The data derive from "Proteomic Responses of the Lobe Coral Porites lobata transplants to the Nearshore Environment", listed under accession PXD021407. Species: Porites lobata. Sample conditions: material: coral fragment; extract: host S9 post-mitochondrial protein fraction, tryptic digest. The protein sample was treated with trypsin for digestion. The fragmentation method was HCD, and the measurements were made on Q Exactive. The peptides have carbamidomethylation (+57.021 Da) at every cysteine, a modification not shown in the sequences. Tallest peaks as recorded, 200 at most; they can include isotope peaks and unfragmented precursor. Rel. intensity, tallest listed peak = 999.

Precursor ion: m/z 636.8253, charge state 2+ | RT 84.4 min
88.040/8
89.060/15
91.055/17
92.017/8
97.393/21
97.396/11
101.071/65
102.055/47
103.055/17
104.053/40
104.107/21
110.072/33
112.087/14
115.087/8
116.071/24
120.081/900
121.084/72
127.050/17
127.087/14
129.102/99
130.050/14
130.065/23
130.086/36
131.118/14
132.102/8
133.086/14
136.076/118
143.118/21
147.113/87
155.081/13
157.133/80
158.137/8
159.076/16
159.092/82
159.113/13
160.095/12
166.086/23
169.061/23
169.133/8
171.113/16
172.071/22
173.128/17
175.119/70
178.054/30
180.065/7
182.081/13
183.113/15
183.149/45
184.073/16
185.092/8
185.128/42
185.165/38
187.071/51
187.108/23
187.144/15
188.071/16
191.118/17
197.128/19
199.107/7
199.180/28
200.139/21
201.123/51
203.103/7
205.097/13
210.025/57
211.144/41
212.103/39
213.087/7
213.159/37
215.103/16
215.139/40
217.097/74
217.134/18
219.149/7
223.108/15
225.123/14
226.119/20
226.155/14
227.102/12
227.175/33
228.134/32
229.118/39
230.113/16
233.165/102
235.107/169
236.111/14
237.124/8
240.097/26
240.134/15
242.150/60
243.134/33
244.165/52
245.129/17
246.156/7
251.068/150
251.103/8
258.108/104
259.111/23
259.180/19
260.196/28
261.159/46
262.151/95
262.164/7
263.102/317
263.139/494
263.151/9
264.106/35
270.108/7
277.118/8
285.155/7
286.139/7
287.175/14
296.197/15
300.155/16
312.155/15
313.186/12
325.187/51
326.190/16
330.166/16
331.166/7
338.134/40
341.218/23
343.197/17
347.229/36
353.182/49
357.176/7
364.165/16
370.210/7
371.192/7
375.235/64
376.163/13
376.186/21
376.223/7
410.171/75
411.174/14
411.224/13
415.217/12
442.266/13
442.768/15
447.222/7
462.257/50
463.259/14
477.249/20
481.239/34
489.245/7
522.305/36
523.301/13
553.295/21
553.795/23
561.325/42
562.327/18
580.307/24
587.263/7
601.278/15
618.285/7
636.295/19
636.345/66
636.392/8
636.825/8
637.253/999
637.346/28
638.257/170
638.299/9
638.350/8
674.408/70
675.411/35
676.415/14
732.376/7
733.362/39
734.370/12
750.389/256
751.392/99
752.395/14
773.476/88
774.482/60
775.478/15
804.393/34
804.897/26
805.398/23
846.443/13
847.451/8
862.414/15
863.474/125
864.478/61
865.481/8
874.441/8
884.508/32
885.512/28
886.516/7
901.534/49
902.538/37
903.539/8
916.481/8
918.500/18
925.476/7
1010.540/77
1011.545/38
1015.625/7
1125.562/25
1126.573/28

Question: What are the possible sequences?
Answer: FDFLNNFLSR
Est. probability: 99%

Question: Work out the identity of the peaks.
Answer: 175.119 y1, 262.151 y2, 375.235 y3, 522.305 y4, 750.389 y6, 863.474 y7, 1010.540 y8, 1125.562 y9, 263.102 b2, 410.171 b3, 732.376 y6-H2O, 733.362 y6-NH3, 846.443 y7-NH3, 235.107 a2, 636.825 precursor++, 376.163 int(NNF), 376.186 int(DFL), 489.245 int(FLNN), 88.040 imm. D, 112.087 imm. R-NH3, 120.081 imm. F, 121.084 imm. F 13C, 236.111 a2 13C, 264.106 b2 13C, 411.174 b3 13C, 734.370 y6-NH3 13C, 751.392 y6 13C, 752.395 y6 13C2, 847.451 y7-NH3 13C, 864.478 y7 13C, 865.481 y7 13C2, 1011.545 y8 13C, 1126.573 y9 13C

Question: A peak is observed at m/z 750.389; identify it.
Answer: For m/z 750.389, the assignment is y6: the last 6 residues (NNFLSR), charge 1+.

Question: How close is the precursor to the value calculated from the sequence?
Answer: Calculation gives m/z 636.8222, hence an error of +4.8 ppm.

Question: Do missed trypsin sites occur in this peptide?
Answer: No site was missed.

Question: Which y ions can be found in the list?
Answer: y1, y2, y3, y4, y6, y7, y8 and y9.